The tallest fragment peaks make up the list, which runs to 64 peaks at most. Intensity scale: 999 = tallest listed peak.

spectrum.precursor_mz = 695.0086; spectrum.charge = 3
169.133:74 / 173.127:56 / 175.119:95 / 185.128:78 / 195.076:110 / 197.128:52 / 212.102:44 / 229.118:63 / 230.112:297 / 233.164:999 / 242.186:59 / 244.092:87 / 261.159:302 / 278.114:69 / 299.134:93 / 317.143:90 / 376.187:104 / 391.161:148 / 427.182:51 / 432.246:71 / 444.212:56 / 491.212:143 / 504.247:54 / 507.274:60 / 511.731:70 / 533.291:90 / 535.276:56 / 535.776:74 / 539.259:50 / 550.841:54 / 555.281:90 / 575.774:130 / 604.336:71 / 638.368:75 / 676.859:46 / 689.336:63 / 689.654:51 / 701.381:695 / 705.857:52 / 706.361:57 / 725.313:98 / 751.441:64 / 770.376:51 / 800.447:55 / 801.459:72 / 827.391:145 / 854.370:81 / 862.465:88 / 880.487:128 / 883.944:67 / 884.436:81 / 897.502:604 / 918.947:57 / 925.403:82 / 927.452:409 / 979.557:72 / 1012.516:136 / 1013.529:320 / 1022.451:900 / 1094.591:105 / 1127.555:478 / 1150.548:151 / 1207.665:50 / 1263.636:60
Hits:
- TQSINEFLKPAEGENYSR	0.99
Backbone bonds with an ion: 13 of 17 | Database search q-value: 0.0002 | Observed mass: 2082.004 Da
Peak identities: 175.12 is y(1)+, 212.10 is b(2)-H2O+, 230.11 is b(2)+, 299.13 is b(3)-H2O+, 317.14 is b(3)+, 391.16 is internal NEF, 444.21 is internal SINE, 504.25 is internal INEF, 511.73 is y(9)++, 539.26 is y(4)+, 575.77 is y(10)++, 689.34 is precursor-NH3+++, 705.86 is y(12)++, 706.36 is y(12)++ 13C, 725.31 is y(6)+, 770.38 is y(13)++, 827.39 is y(14)++, 854.37 is y(7)+, 883.94 is y(15)++, 918.95 is y(16)-NH3++, 925.40 is y(8)+, 927.45 is y(16)++, 1022.45 is y(9)+, 1150.55 is y(10)+, 1263.64 is y(11)+

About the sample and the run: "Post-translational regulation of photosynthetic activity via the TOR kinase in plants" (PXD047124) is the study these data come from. Taxonomy: Nicotiana benthamiana. Recorded for this sample: material: leaf. Cleaved with trypsin. Fragmentation was carried out by HCD, with Q Exactive as the instrument.